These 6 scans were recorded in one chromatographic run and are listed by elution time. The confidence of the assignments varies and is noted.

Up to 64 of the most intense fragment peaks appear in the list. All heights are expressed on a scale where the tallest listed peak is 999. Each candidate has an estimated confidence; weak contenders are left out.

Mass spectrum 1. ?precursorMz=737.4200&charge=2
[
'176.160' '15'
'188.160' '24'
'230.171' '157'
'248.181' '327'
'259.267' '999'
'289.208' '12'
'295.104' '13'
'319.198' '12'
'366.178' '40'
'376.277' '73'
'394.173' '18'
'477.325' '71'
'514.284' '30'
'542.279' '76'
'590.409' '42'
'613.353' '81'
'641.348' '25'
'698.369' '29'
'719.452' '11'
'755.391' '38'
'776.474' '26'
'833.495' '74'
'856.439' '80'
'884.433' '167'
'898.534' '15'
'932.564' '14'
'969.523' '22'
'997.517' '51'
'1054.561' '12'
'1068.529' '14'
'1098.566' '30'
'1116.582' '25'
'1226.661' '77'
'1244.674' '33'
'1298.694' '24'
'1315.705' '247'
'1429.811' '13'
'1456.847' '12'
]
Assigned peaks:
y1	376.28
y2	477.33
y3	590.41
y4	719.45
y5	776.47
y6	833.50
y7	932.56
b4	542.28
b5	641.35
b6	698.37
b7	755.39
b8	884.43
b9	997.52
b10	1098.57
a4	514.28
a5	613.35
a8	856.44
a9	969.52
tag ion	230.17
Top candidate: [TMT6plex]-AN[Ammonia-loss]GSVGGEITK[TMT6plex] - fair

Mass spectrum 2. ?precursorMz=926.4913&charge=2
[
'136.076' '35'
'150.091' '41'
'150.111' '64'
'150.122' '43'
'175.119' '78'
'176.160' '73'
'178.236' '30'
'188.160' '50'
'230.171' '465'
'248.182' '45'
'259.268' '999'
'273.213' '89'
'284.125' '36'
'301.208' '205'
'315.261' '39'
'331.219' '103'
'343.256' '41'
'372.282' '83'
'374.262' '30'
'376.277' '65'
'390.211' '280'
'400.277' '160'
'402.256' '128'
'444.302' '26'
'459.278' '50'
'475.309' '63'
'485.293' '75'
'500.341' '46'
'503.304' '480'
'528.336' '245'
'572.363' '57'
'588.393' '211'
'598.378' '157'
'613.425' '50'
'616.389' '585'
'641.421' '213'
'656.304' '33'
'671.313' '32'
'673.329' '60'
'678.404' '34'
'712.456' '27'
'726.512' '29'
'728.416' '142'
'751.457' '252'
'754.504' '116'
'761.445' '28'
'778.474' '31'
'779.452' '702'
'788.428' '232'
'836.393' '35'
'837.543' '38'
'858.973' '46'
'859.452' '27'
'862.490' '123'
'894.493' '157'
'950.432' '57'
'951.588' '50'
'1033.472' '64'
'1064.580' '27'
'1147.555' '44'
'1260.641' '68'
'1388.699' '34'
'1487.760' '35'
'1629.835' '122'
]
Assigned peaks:
y1	175.12
y4	390.21
y7	673.33
y8	836.39
y9	950.43
b1	301.21
b2	400.28
b3	528.34
b4	641.42
b5	754.50
y7-NH3	656.30
y10-CH4SO	1033.47
b6-CH4SO	837.54
b7-CH4SO	951.59
a1	273.21
a2	372.28
a3	500.34
a4	613.43
a5	726.51
PAD internal	284.13
imm(Y)	136.08
tag ion	230.17
Top candidate: [TMT6plex]-AVQLLM[Oxidation]NYPADSAGR with an M+1 precursor - firm

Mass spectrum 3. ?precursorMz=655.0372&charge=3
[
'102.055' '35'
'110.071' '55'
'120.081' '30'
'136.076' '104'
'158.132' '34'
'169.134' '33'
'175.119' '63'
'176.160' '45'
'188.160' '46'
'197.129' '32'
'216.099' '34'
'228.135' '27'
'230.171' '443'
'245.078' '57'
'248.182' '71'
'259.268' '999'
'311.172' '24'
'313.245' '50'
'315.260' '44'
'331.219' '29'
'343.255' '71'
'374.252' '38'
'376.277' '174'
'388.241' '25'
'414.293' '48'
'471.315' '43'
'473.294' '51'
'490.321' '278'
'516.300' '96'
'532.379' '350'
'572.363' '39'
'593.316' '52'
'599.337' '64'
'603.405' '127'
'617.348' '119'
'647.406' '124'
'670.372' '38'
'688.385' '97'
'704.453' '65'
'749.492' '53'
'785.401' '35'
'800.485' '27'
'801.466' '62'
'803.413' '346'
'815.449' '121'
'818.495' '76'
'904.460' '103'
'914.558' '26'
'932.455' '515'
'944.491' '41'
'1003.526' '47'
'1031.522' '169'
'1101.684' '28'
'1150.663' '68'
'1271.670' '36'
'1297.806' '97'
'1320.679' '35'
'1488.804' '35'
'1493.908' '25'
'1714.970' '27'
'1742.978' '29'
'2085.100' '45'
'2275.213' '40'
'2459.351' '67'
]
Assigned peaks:
y1	376.28
y2	490.32
y3	603.41
y4	704.45
y5	818.50
b1	331.22
b2	388.24
b3	516.30
b4	617.35
b5	688.39
b6	803.41
b7	932.46
b8	1031.52
y2-NH3	473.29
y5-H2O	800.49
y5-NH3	801.47
y6-NH3	914.56
b4-H2O	599.34
b5-H2O	670.37
b6-H2O	785.40
a7	904.46
a8	1003.53
imm(E)	102.06
tag ion	230.17
Top candidate: [TMT6plex]-TGQTADEVLNTLNK[TMT6plex] with an M+1 precursor - firm

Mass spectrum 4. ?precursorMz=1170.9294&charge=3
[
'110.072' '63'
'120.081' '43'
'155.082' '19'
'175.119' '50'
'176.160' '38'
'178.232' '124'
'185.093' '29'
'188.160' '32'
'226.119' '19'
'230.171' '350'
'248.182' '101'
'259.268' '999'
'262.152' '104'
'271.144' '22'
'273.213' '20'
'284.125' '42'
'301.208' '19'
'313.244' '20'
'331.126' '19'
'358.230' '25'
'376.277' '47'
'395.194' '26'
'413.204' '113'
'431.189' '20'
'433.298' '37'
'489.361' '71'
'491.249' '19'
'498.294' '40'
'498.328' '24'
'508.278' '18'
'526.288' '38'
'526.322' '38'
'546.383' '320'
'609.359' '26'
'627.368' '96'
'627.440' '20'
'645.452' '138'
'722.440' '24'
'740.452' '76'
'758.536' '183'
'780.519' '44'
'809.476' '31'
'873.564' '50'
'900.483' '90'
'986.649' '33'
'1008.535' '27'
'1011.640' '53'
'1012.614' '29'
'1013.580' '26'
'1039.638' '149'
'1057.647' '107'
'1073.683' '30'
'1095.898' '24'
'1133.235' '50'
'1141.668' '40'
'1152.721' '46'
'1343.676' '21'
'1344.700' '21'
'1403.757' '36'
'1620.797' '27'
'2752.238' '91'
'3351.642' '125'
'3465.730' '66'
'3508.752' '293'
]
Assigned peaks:
y1	175.12
y6	1012.61
y7	1141.67
y9	1403.76
b1	301.21
b2	358.23
b4	526.32
b5	627.37
b6	740.45
b7	900.48
b11	1343.68
y6-NH3 2+	498.29
b5-H2O	609.36
b6-H2O	722.44
a1	273.21
a4	498.33
imm(F)	120.08
tag ion	230.17
Top candidate: [TMT6plex]-AGPATIC[Carbamidomethyl]ISQDVEGEAYDFDESFFVK[TMT6plex]R with an M+1 precursor - good

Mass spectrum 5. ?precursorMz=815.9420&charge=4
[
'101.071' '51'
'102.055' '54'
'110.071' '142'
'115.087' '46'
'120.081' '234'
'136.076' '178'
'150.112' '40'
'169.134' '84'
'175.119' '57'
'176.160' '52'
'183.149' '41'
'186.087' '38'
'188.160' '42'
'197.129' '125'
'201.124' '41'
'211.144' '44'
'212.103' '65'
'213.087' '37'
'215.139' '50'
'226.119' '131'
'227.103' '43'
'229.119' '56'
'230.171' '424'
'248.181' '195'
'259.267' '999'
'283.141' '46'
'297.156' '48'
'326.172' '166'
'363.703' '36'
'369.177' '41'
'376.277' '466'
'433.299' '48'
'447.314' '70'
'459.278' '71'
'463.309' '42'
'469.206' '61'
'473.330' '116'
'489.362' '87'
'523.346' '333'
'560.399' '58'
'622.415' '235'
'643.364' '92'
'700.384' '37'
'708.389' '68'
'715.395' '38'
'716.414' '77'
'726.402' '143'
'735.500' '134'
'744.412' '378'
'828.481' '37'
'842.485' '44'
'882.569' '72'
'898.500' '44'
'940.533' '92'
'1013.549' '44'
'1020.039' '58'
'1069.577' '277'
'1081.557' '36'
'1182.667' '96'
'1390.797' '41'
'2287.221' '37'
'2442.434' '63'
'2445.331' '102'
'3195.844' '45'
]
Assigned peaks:
y1	376.28
y2	523.35
y3	622.42
y4	735.50
y5	882.57
b3	459.28
b5	643.36
b6	744.41
b8	940.53
b9	1069.58
b10	1182.67
b6-H2O	726.40
a6	716.41
AGP internal	226.12
PQA internal	297.16
PVE internal	326.17
PQAGD internal	469.21
imm(Q)	101.07
imm(E)	102.06
imm(F)	120.08
tag ion	230.17
Top candidate: [TMT6plex]-TAGPSTPVEITGLN[Deamidated]DVPQAGDQFLVFK[TMT6plex] - tentative; alternatively [TMT6plex]-TAGPSTPVEITGLNDVPQAGDQ[Deamidated]FLVFK[TMT6plex] - speculative; alternatively [TMT6plex]-TAGPSTPVEITGLNDVPQAGDQFLVFK[TMT6plex] with an M+1 precursor - speculative; alternatively [TMT6plex]-TAGPSTPVEITGLNDVPQ[Deamidated]AGDQFLVFK[TMT6plex] - speculative
The 1 Da shift has two readings: isotope or deamidation.

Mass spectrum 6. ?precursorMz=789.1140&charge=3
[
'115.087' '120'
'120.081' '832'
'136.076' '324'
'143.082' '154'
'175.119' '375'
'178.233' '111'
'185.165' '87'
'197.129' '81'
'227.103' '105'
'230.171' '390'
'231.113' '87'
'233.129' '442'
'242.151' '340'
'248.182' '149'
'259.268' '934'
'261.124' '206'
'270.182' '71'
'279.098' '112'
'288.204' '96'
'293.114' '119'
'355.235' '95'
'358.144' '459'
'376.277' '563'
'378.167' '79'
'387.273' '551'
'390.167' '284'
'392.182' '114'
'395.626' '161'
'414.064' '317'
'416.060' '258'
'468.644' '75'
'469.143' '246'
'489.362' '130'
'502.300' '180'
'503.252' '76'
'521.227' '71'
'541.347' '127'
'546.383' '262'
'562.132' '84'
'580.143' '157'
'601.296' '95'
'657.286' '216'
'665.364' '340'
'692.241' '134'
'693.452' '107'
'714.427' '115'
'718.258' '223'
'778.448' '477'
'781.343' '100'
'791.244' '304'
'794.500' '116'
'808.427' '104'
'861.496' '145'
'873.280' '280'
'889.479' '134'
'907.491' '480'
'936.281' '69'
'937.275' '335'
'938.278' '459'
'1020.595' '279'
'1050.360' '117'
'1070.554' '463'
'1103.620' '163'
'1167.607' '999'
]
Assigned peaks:
y1	376.28
y5	808.43
b4	714.43
b5	861.50
b7	1103.62
imm(F)	120.08
tag ion	230.17
Top candidate: [TMT6plex]-LLEEFLELVQIDSETK[TMT6plex] with an M+1 precursor - speculative

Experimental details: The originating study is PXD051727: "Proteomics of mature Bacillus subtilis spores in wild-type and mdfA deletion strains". Origin (species): Bacillus subtilis PY79. Experimental condition: strain: PY79; material: mature spores; extract: high pH reversed-phase peptide fraction; fraction: 4. Digest: trypsin. Instrument: Orbitrap Fusion.